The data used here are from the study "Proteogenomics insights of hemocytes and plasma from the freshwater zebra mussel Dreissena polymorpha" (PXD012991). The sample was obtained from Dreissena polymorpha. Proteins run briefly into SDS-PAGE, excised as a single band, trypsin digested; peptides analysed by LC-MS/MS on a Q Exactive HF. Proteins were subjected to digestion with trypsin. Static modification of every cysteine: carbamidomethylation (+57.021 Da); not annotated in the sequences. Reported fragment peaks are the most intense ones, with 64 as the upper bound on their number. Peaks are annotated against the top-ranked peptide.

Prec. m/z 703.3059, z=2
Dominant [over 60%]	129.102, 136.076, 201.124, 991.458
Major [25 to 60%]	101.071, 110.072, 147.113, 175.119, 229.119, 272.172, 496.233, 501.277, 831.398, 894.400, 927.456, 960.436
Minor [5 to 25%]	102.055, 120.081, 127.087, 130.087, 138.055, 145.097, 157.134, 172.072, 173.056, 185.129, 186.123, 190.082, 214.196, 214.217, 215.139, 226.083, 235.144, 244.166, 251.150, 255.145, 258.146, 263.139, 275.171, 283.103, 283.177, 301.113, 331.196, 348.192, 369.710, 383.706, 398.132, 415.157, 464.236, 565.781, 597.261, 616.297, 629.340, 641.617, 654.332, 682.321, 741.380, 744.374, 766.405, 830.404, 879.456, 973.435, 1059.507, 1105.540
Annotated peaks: 147.113 (y1), 244.166 (y2), 331.196 (y3), 682.321 (y6), 894.400 (y8), 991.458 (y9), 496.233 (y9^2), 173.056 (b2), 301.113 (b3), 415.157 (b4), 129.102 (y1-H2O), 130.087 (y1-NH3), 830.404 (y8-CH4SO), 927.456 (y9-CH4SO), 973.435 (y9-H2O), 464.236 (y9-CH4SO^2), 283.103 (b3-H2O), 398.132 (b4-NH3), 101.071 (Imm-Q), 120.081 (Imm-F)
Sequences that fit:
* DGQNPPDGFM[Oxidation]SPK, probability 99%
Modifications: oxidation on M10
Calculated monoisotopic mass: 1404.5980 Da
Error: -0.5 ppm
Bonds covered: 8 of 12
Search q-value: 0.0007
Source protein: Uncharacterized protein (DPMN_027140, A0A9D4LU75)
Location: 580-592
Protein's organism: Dreissena polymorpha
Precursor neutral mass: 1404.597 Da
Residues whose order the peaks leave open: D1-G2, P6-D7, G8-M10
Likely co-fragmented peptide: LAYVESQDGTAPR/2 at m/z 703.85, with 175.119 (y1), 185.129 (b2), 272.172 (y2), 348.192 (b3), 501.277 (y5), 831.398 (y8), 960.436 (y9), 1059.507 (y10)